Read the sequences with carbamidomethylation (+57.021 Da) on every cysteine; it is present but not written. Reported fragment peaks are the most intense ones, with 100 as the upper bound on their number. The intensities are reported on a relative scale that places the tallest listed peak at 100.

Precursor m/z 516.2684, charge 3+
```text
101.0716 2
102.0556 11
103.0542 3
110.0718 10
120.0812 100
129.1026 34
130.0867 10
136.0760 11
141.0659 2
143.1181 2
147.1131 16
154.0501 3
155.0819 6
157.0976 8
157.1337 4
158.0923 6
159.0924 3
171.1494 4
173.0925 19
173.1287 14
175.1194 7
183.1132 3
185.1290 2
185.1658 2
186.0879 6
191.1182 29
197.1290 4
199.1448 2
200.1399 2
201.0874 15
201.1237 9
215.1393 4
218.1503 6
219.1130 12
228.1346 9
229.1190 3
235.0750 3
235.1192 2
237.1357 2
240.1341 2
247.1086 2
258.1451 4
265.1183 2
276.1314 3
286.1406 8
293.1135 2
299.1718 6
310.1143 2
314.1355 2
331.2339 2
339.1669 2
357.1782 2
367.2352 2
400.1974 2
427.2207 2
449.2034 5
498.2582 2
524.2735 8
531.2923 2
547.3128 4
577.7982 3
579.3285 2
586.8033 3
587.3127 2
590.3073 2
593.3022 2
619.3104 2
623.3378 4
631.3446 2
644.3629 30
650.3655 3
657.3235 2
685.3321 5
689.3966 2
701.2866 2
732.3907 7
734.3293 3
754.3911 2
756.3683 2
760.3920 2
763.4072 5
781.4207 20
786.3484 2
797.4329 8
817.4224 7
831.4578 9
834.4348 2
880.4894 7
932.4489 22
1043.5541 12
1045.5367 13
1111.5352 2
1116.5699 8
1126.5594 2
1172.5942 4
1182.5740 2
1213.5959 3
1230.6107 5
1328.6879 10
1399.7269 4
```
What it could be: {"FAGVEYVHPSEIAK": "99%"}
Modifications: none
Chemical formula: C72H107N17O21
Intensity explained: 61%
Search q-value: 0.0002
Protein match: Paraflagellar rod protein, putative (28H13.515, Q586U8)
Position in protein: 519-532
Species: Trypanosoma brucei
Measured neutral mass: 1545.783 Da
Residues whose order the peaks leave open: S10-E11
Identified fragments: 147.1131 y1, 218.1503 y2, 331.2339 y3, 547.3128 y5, 644.3629 y6, 781.4207 y7, 880.4894 y8, 1043.5541 y9, 1172.5942 y10, 586.8033 y10^2+, 1328.6879 y12, 1399.7269 y13, 219.1130 b2, 276.1314 b3, 129.1026 y1-H2O, 130.0867 y1-NH3, 200.1399 y2-H2O, 201.1237 y2-NH3, 763.4072 y7-H2O, 577.7982 y10-H2O^2+, 191.1182 a2, 157.0976 int. GV, 157.1337 int. IA-CO, 185.1290 int. IA, 228.1346 int. AGV, 229.1190 int. VE, 235.1192 int. HP, 237.1357 int. VH, 265.1183 int. EY-CO, 286.1406 int. GVE, 293.1135 int. EY, 314.1355 int. PSE, 357.1782 int. AGVE, 400.1974 int. YVH, 427.2207 int. PSEI, 449.2034 int. GVEY, 498.2582 int. PSEIA, 102.0556 imm(E), 110.0718 imm(H), 120.0812 imm(F), 136.0760 imm(Y)

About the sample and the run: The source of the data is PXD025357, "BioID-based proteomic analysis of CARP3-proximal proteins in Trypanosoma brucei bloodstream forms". In terms of species, the sample is from Trypanosoma brucei. The sample: material: cells; time: bloodstream form. The peptides result from digestion with trypsin. Instrument of acquisition: Q Exactive. The software merged each recognised isotope cluster into one peak at charge 1.